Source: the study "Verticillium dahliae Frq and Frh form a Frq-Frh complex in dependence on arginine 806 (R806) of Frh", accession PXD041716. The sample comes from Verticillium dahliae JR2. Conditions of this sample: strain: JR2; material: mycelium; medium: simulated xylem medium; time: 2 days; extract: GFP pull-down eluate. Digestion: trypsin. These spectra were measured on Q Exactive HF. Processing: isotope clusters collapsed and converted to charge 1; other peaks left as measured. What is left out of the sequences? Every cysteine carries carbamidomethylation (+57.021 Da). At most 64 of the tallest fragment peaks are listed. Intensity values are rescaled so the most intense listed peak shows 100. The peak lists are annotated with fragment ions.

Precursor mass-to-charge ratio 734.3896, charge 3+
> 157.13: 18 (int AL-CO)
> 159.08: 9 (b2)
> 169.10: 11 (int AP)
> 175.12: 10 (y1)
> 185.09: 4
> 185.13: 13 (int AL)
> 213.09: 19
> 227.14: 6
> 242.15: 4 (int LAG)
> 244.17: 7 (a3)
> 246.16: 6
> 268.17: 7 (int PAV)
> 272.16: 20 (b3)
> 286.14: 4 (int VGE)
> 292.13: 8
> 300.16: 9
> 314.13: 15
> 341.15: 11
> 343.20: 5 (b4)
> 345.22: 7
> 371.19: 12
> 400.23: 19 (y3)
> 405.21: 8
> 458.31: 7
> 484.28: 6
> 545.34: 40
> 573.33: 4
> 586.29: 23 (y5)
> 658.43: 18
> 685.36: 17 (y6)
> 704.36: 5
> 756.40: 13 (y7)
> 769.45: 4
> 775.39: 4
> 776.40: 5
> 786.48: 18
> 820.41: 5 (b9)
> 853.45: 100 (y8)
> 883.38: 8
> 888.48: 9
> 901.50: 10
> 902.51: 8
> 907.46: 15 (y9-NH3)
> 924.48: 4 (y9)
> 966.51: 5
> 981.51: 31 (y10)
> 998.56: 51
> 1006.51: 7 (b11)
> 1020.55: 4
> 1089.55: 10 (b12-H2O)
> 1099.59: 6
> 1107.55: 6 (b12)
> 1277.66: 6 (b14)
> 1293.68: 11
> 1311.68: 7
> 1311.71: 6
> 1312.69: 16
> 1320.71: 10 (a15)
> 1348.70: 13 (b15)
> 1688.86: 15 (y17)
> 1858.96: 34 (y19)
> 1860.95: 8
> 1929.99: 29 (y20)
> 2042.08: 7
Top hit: SALAGIDAVVSTLGAPAVGEPQR with a sodium ion in place of a proton (+21.982 Da) (unlocalised) [strong, 90%]
Measured neutral mass: 2200.147 Da